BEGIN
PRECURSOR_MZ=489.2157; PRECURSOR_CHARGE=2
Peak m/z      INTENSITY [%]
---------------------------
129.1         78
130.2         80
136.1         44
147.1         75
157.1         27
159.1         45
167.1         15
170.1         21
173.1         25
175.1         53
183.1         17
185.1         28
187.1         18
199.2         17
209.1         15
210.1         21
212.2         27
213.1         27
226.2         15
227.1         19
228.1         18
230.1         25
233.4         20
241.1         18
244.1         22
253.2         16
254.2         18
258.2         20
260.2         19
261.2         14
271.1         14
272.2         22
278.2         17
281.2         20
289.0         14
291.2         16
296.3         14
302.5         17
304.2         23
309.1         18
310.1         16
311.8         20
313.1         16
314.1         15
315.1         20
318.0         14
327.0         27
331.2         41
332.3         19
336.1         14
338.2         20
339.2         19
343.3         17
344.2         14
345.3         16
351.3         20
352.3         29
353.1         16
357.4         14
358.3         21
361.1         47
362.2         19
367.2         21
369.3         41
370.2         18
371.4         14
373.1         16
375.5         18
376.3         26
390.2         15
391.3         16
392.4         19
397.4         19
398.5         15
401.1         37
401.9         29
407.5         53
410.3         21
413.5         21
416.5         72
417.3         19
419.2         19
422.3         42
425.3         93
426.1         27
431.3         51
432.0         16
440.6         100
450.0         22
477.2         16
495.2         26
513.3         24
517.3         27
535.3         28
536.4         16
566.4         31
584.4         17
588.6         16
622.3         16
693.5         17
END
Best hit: WASPS[Phospho]PPR
Certainty: 0.60
Other contenders: WAS[Phospho]PSPPR, probability 0.40
Localization is not certain.
Protein: Zinc finger protein 318 (Znf318, Q99PP2); Species: Mus musculus; Precursor neutral mass: 976.417 Da
Fragment ions (best match): 175.1 [y1 +R]; 272.2 [y2 +P]; 369.3 [y3 +P]; 258.2 [b2 +WA]; 345.3 [b3 +S]; 535.3 [y5-H3PO4]; 622.3 [y6-H3PO4]; 230.1 [a2]; 440.6 [p-H3PO4 2+]

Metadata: Taxonomy: Mus musculus. The instrument was Orbitrap Fusion Lumos. Expect fragment mass errors of up to 0.5 m/z.